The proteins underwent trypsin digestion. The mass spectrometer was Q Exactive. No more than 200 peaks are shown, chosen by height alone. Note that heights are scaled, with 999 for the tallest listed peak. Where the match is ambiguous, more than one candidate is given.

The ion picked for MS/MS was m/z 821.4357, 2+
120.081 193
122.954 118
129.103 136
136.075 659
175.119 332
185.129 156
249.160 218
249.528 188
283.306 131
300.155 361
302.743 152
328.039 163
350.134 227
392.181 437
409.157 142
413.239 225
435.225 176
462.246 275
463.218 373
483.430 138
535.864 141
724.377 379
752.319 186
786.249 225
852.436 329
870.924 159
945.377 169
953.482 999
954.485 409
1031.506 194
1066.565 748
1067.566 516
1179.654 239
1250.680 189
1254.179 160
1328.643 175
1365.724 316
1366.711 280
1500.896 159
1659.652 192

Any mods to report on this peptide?
The answer is no.

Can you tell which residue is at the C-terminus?
Arginine (R)

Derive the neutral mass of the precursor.
A neutral mass of 1640.857 Da follows from (m/z − 1.00728) × 2.

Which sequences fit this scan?
LYDALLTQYVTWR
Posterior probability: 99%

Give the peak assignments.
953.48,y(7)+
1066.57,y(8)+
136.08,Imm-Y
1067.57,y(8)+ M+1
392.18,b(3)+
954.49,y(7)+ M+1
724.38,y(5)+
463.22,b(4)+
300.16,internal-DAL
175.12,y(1)+
852.44,y(6)+
1365.72,y(11)+
462.25,y(3)+
1179.65,y(9)+
350.13,internal-YDA
413.24,internal-DALL
249.16,a(2)+
1250.68,y(10)+
435.23,a(4)+
185.13,internal-AL